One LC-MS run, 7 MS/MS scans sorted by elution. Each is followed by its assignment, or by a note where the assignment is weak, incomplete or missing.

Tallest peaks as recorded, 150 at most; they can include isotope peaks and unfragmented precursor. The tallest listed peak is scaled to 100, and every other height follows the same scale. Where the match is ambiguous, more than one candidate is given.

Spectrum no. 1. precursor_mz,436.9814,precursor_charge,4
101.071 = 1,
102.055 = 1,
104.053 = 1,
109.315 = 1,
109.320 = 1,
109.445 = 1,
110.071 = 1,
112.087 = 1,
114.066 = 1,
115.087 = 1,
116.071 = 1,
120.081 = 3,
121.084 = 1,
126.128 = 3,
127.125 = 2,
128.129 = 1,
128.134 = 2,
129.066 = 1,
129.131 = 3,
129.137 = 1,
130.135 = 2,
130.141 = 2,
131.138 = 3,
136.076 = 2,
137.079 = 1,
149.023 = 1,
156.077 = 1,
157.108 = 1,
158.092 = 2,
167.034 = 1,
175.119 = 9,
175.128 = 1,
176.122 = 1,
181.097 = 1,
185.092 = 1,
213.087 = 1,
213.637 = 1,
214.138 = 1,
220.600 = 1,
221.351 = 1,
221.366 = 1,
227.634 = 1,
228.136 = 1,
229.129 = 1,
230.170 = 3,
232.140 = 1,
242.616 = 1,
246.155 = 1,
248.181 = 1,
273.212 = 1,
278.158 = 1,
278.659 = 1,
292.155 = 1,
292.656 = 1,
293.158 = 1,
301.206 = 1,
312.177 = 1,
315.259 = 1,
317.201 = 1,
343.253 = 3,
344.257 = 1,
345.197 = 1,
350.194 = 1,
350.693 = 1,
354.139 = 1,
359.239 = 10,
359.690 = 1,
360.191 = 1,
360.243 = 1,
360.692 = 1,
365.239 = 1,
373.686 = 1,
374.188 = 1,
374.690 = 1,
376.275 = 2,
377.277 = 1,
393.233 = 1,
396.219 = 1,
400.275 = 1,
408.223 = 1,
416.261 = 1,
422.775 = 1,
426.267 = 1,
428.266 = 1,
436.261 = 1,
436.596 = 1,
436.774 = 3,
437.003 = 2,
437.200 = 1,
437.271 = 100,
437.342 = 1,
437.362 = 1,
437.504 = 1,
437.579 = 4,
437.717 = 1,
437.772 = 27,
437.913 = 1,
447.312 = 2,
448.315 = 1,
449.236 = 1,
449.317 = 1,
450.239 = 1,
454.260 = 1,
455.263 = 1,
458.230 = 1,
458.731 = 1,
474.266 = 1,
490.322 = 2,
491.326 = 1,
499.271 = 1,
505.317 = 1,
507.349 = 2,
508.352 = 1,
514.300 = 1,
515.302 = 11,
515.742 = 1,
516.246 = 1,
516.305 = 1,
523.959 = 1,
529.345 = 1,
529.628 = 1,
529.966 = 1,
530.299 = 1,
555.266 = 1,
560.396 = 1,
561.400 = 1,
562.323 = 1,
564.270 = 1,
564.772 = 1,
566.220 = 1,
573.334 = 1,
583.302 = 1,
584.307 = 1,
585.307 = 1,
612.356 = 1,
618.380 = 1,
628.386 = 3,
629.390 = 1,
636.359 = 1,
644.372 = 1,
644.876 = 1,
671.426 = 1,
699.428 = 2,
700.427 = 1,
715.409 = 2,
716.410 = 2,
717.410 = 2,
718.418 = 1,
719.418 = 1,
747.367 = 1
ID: (tmt)-IFQPDTDHIHHR
ID confidence: probable, 95%
Lower-ranked matches: -
Modifications: a TMT 6/10/11-plex tag on the N-terminus; Chemical formula: C75[13C]4H118N23[15N]O21; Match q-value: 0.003; Species: Oceanidesulfovibrio marinus
Annotation: y1 at 175.119; y2 at 312.177; y3 at 449.236; y4 at 562.323; y5^2+ at 350.194; y7^2+ at 458.230; y8^2+ at 515.742; y9^2+ at 564.270; b1 at 343.253; b2 at 490.322; b3 at 618.380; y1-18 at 157.108; y1-17 at 158.092; y9-18^2+ at 555.266; a1 at 315.259; int(TDH) at 354.139; int(PDTDH) at 566.220; Q immonium at 101.071; H immonium at 110.071; R-17 immonium at 112.087; F immonium at 120.081; whole tag at 230.170; reporter at 126.128; reporter at 127.125; reporter at 128.129; reporter at 128.134; reporter at 129.131; reporter at 129.137; reporter at 130.135; reporter at 130.141; reporter at 131.138; F immonium M+1 at 121.084; y1 M+1 at 176.122; b1 M+1 at 344.257; y5^2+ M+1 at 350.693; y3 M+1 at 450.239; y7^2+ M+1 at 458.731; b2 M+1 at 491.326; y8^2+ M+1 at 516.246; y9^2+ M+1 at 564.772

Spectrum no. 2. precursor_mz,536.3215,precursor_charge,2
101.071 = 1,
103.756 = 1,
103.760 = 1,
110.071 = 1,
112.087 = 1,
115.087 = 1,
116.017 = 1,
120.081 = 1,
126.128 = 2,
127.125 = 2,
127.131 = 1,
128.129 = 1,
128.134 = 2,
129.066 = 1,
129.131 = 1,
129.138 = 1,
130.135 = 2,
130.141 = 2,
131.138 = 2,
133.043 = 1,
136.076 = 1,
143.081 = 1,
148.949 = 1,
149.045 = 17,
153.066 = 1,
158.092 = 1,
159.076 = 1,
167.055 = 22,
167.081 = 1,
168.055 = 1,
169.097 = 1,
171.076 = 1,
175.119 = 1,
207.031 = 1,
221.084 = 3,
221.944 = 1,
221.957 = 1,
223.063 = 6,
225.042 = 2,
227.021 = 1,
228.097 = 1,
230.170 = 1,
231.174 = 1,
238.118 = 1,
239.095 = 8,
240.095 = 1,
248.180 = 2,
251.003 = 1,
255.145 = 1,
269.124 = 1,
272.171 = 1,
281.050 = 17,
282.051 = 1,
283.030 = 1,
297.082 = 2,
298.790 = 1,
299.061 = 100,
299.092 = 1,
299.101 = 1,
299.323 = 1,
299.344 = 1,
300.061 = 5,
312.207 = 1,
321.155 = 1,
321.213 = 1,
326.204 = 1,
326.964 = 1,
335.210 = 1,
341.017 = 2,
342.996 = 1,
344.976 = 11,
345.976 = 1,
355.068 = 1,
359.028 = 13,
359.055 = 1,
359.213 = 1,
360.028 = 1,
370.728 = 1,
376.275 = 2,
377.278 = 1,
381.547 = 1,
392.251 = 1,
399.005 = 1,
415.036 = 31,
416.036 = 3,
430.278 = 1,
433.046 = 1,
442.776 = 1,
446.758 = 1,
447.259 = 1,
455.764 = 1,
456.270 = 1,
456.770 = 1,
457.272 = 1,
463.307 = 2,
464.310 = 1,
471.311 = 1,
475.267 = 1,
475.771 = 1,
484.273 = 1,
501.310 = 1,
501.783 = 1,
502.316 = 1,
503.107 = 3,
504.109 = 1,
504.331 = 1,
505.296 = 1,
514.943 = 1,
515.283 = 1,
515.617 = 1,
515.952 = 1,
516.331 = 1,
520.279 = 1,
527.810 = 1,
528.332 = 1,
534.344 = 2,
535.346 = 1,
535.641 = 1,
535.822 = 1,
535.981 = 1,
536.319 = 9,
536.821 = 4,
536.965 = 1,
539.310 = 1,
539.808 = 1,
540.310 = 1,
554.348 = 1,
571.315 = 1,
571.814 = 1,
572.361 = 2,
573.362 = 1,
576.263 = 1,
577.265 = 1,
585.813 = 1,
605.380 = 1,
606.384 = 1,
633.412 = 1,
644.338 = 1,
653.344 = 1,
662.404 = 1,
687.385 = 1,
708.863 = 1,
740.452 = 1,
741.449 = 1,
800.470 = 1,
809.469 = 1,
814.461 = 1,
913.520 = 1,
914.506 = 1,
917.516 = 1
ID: (tmt)-EQVTLPR
ID confidence: outside chance, 35%
Lower-ranked matches: anything else (favoured, 65%)
Annotation: y1 at 175.119; y2 at 272.171; b1 at 359.213; b4 at 687.385; b5 at 800.470; y1-17 at 158.092; y2-17 at 255.145; precursor-17^2+ at 527.810; precursor^2+ at 536.319; Q immonium at 101.071; R-17 immonium at 112.087; whole tag at 230.170; reporter at 126.128; reporter at 127.125; reporter at 127.131; reporter at 128.129; reporter at 128.134; reporter at 129.131; reporter at 129.138; reporter at 130.135; reporter at 130.141; reporter at 131.138; whole tag M+1 at 231.174; precursor^2+ M+1 at 536.821

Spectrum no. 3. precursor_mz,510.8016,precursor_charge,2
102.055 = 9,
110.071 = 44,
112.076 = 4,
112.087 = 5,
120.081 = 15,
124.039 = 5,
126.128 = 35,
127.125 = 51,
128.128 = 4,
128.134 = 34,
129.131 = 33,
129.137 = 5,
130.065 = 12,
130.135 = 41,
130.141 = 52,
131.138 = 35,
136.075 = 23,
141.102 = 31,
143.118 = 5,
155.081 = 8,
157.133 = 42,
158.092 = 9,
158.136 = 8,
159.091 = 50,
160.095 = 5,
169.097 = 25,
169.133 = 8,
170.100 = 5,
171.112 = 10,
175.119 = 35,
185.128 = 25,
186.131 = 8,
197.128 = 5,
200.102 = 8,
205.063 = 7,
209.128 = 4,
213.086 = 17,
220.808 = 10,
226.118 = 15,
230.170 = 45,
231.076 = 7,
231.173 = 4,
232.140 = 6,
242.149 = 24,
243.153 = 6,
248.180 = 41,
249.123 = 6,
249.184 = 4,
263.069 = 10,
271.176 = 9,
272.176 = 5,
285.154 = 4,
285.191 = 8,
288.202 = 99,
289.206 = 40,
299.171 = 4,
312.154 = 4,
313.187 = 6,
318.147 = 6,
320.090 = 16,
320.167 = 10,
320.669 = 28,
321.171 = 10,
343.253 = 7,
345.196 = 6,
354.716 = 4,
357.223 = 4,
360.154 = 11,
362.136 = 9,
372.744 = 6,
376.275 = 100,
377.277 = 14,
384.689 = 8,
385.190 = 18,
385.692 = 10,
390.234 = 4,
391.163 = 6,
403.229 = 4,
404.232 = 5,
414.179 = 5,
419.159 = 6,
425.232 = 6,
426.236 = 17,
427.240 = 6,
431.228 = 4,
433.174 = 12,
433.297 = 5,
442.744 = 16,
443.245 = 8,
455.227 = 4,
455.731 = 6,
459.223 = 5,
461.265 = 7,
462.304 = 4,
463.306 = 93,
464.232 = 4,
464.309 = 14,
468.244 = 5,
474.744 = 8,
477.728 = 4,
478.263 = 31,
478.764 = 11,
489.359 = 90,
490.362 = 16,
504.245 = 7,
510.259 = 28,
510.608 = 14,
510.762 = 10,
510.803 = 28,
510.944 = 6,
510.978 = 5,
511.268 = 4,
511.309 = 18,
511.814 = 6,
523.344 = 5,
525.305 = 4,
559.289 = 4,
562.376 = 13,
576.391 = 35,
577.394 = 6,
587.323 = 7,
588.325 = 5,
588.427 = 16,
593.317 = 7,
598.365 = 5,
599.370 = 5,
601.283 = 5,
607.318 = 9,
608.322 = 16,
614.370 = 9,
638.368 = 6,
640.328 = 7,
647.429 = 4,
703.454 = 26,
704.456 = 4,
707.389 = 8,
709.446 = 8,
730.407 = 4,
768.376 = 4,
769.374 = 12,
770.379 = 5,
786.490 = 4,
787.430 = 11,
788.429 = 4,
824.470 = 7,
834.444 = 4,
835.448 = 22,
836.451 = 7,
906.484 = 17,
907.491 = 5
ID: (ac)-PATIYGK(tmt)
ID confidence: outside chance, 30%
Lower-ranked matches: anything else (favoured, 70%)
Annotation: y1 at 376.275; y2 at 433.297; y4 at 709.446; b3 at 312.154; b4 at 425.232; a1 at 112.076; Y immonium at 136.075; whole tag at 230.170; reporter at 126.128; reporter at 127.125; reporter at 128.128; reporter at 128.134; reporter at 129.131; reporter at 129.137; reporter at 130.135; reporter at 130.141; reporter at 131.138; whole tag M+1 at 231.173; y1 M+1 at 377.277

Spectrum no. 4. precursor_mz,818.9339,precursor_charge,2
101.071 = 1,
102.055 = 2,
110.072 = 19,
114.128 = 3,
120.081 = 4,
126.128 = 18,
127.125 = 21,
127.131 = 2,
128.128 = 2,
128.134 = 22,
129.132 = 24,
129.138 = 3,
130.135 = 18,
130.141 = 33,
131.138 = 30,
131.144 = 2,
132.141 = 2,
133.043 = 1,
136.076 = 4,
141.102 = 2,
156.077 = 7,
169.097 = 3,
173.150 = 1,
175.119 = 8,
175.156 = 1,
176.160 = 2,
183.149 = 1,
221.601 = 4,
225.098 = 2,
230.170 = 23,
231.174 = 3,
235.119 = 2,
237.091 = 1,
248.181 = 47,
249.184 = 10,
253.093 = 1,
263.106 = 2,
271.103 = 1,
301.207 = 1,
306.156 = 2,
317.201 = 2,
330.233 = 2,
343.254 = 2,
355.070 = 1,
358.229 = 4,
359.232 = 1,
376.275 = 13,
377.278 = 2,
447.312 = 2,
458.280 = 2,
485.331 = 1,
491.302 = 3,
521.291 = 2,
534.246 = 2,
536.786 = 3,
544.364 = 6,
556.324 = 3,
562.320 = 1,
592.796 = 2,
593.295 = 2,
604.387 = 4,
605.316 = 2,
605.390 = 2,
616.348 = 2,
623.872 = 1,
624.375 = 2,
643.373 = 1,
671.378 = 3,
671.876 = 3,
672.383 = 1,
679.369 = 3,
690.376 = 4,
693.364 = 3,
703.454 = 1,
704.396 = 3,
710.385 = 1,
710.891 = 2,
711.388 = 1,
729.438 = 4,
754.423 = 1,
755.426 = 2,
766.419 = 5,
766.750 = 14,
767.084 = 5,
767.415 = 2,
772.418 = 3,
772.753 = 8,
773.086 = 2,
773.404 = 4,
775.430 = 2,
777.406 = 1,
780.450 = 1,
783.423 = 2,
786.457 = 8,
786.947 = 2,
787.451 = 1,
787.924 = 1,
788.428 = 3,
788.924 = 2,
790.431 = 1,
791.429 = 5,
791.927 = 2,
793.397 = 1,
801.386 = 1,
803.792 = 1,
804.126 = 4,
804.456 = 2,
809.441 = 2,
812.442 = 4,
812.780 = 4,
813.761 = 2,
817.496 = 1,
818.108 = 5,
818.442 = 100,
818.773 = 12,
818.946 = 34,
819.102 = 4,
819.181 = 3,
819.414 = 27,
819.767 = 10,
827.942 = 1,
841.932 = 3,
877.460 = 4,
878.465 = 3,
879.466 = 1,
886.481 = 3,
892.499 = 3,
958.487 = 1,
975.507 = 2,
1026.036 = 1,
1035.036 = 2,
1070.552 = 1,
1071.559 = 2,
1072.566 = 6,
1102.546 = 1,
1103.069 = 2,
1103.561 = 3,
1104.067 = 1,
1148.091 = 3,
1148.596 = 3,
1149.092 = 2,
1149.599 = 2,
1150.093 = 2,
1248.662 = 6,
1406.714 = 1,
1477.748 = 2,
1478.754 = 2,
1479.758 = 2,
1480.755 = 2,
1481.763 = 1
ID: not identified
Seems to contain ions of: (tmt)-LDASIYLQDHPAEAC(cam)PAK(tmt)/3 at m/z 819.77, with y1 at 376.275; y2 at 447.312; b2 at 458.280; y3 at 544.364; b4 at 616.348; y4 at 704.396; b5 at 729.438; y5 at 775.430; b6 at 892.499; y7 at 975.507; y8 at 1072.566; b9 at 1248.662

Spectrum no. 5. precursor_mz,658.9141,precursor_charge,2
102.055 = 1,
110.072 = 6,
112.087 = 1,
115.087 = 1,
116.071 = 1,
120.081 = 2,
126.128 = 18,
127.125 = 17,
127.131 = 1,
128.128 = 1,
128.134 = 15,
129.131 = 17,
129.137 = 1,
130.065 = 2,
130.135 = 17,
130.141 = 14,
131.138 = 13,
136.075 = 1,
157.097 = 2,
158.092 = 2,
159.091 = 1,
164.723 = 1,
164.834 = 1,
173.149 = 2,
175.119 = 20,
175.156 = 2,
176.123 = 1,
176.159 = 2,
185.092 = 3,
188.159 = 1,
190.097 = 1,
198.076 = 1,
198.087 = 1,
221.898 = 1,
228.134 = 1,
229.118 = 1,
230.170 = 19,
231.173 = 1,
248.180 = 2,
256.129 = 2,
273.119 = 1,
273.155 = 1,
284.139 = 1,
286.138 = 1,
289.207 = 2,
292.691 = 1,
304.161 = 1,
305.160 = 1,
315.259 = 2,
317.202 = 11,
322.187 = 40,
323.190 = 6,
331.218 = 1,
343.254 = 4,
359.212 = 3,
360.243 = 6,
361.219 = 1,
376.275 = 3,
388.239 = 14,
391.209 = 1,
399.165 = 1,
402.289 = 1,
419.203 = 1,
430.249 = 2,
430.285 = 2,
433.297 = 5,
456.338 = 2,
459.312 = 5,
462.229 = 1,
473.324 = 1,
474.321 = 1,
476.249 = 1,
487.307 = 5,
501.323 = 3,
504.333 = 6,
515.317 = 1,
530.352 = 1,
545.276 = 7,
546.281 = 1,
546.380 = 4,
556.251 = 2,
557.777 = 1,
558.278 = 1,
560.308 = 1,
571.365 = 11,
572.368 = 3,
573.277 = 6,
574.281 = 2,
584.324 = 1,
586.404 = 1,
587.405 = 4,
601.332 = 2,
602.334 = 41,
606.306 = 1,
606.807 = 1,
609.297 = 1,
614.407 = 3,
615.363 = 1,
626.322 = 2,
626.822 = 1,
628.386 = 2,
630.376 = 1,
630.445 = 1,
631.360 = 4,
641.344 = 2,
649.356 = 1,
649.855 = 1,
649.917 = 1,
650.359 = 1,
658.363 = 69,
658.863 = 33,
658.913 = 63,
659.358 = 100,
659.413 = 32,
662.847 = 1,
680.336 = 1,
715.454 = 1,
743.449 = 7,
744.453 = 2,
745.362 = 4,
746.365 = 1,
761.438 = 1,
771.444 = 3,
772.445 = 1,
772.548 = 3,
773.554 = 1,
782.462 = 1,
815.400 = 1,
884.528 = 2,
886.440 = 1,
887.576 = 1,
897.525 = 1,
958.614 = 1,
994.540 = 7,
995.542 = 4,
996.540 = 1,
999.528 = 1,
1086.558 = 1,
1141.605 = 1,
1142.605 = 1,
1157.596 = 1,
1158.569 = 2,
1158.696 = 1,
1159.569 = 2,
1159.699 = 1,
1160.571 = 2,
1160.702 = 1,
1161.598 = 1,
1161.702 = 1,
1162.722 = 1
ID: (tmt)-EADLIIGK(tmt)
ID confidence: probable, 90%
Lower-ranked matches: -
Modifications: a TMT 6/10/11-plex tag on the N-terminus and a TMT 6/10/11-plex tag on K8; Chemical formula: C54[13C]8H107N11[15N]2O17; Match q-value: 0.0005; Species: Oceanidesulfovibrio marinus
Annotation: y1 at 376.275; y2 at 433.297; y3 at 546.380; y5 at 772.548; y6 at 887.576; y7 at 958.614; b1 at 359.212; b2 at 430.249; b3 at 545.276; b5 at 771.444; b6 at 884.528; a1 at 331.218; a5 at 743.449; precursor^2+ at 658.913; E immonium at 102.055; whole tag at 230.170; reporter at 126.128; reporter at 127.125; reporter at 127.131; reporter at 128.128; reporter at 128.134; reporter at 129.131; reporter at 129.137; reporter at 130.135; reporter at 130.141; reporter at 131.138; whole tag M+1 at 231.173; b3 M+1 at 546.281; precursor^2+ M+1 at 659.413; a5 M+1 at 744.453; b5 M+1 at 772.445; y5 M+1 at 773.554

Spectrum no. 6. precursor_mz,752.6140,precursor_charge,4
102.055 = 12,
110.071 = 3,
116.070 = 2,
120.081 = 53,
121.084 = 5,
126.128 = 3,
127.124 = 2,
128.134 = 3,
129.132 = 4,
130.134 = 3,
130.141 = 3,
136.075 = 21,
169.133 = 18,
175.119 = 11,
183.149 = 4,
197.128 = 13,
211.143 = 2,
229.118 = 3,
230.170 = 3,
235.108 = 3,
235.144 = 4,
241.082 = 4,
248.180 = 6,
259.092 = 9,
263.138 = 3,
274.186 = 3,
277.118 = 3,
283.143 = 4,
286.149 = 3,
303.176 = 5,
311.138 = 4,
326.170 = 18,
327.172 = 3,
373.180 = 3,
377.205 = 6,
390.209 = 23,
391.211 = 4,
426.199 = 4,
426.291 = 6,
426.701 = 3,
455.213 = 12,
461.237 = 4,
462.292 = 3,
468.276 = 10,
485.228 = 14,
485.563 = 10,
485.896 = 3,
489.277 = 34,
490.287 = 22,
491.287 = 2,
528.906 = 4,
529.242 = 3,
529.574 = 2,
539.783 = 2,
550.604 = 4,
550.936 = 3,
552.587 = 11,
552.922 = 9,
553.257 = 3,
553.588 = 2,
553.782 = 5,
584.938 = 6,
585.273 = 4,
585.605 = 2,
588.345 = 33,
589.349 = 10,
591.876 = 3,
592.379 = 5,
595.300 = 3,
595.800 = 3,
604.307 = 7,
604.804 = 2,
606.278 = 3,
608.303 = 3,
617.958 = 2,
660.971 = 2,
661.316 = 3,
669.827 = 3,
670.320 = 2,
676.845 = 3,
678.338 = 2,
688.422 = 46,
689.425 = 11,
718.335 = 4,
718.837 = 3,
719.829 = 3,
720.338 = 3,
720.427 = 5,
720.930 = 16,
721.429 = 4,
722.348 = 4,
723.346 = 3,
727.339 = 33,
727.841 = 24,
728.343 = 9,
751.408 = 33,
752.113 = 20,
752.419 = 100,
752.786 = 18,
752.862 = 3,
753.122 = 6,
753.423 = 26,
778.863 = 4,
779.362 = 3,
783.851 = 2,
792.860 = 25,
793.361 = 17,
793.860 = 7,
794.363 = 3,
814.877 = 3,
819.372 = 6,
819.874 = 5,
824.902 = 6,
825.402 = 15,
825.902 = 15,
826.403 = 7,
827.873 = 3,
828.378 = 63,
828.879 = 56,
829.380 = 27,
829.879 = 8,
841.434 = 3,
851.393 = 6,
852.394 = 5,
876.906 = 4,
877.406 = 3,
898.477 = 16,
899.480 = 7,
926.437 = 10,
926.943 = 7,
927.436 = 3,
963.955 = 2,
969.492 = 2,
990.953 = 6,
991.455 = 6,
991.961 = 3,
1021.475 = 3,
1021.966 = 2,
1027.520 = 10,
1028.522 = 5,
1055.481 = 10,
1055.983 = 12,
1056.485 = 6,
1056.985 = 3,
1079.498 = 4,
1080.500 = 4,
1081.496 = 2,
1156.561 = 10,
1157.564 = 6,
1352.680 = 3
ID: no peptide assigned

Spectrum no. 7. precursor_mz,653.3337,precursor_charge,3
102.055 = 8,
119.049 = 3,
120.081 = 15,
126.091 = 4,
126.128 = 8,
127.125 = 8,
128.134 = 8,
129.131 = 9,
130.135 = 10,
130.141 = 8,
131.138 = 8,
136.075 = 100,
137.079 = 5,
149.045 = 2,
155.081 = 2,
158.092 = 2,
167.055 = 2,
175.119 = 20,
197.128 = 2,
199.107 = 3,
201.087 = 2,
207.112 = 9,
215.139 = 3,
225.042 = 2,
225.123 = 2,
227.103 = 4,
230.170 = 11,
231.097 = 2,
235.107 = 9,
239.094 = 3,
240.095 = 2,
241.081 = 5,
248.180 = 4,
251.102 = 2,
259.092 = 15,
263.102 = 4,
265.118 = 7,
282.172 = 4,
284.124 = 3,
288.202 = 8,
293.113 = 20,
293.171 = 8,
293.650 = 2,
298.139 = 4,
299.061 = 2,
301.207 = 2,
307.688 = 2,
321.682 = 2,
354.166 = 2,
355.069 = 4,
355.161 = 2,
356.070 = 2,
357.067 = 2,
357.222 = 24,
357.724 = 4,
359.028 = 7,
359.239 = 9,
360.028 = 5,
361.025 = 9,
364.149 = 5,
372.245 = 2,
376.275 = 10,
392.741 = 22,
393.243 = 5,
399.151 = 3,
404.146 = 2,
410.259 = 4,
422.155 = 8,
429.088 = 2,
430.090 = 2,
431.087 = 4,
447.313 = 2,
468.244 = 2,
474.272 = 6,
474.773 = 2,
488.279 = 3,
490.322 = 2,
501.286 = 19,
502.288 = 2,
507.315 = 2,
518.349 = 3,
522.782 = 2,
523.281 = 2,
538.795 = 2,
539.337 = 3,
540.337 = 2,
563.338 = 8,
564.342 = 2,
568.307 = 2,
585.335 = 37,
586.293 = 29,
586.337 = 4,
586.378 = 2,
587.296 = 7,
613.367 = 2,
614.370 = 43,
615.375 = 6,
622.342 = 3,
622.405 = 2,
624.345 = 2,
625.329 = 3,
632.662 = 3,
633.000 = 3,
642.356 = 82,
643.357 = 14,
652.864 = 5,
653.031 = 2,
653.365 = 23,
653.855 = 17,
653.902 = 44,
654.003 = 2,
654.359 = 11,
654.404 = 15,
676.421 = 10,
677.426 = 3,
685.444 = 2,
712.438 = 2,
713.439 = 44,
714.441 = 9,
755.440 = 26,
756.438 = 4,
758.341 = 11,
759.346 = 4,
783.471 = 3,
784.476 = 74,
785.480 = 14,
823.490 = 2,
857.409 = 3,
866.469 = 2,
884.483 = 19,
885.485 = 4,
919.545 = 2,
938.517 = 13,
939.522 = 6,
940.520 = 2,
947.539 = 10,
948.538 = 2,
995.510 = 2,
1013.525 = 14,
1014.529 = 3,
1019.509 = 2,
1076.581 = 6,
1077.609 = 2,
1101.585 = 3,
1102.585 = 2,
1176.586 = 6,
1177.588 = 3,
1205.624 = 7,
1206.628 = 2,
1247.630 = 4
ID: unassigned
Seems to contain ions of: (tmt)-AAEIVAYEELGPEAIR/3 at m/z 654.03, with y1 at 175.119; y2 at 288.202; y3 at 359.239; b2 at 372.245; b3 at 501.286; y5 at 585.335; b4 at 614.370; y6 at 642.356; b5 at 713.439; y7 at 755.440; b6 at 784.476; y8 at 884.483; b7 at 947.539; y9 at 1013.525; b8 at 1076.581; y10 at 1176.586; b9 at 1205.624; y11 at 1247.630

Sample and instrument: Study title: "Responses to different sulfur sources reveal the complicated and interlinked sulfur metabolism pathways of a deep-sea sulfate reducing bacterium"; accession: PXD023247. Organism of origin: Oceanidesulfovibrio marinus. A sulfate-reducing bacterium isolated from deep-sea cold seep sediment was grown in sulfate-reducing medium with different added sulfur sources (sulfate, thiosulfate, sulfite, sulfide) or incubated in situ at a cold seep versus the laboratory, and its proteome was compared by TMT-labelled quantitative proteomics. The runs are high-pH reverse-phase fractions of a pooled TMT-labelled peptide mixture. Recorded for this sample: run type: fraction series; strain: CS1; material: cells. The protease here was trypsin. MS instrument: Q Exactive Plus | fragmentation: HCD.